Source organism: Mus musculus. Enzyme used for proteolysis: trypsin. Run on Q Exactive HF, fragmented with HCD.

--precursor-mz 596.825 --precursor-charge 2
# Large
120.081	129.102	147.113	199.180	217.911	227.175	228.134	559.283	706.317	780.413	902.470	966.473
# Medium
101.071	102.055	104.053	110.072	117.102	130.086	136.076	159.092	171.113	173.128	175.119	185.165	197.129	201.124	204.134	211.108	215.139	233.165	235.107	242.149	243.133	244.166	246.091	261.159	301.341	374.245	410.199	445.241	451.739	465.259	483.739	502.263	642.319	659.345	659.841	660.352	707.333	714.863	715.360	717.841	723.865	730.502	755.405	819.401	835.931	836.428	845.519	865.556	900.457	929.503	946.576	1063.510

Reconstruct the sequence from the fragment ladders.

The 2+ precursor at m/z 596.825 corresponds to a neutral mass of 1191.635 Da.

y series (read from the C-terminus; start 19.018, water plus a proton):
y1 147.113: +128.095 = K
y2 204.134: +57.021 = G
y? 445.241: +241.107 = residues left unassigned
y? 502.263: +57.022 = G
y? 559.283: +57.020 = G
y? 706.317: +147.034 = M(+15.99)
y? 819.401: +113.084 = L/I
y? 966.473: +147.072 = F
What remains between the final y ion and the whole peptide (MH+)? 226.17 = perhaps L/I + L/I

b ions read from the N-terminal end; the starting point is a proton (1.007):
b2 227.175: +226.168 = perhaps L/I + L/I
b3 374.245: +147.070 = F

These steps get as far as <226.168>FLM(+15.99)GG<241.107>GK, leaving the gaps open. L stands for leucine or isoleucine, which have the same mass.

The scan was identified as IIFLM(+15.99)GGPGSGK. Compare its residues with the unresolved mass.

The gap of 226.168 is II, calculated 226.168.
The gap of 241.107 is PGS, calculated 241.106.
The peptide's calculated mass is 1191.632 Da.

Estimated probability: 99%
Peak identities: 104.053 -> immonium M, 120.081 -> immonium F, 129.102 -> y1-H2O, 130.086 -> y1-NH3, 147.113 -> y1, 199.180 -> a2, 204.134 -> y2, 227.175 -> b2, 233.165 -> IF-CO internal, 261.159 -> IF internal, 374.245 -> b3, 445.241 -> y5, 451.739 -> y10-CH4SO++, 483.739 -> y10++, 502.263 -> y6, 559.283 -> y7, 642.319 -> y8-CH4SO, 706.317 -> y8, 755.405 -> y9-CH4SO, 819.401 -> y9, 902.470 -> y10-CH4SO, 966.473 -> y10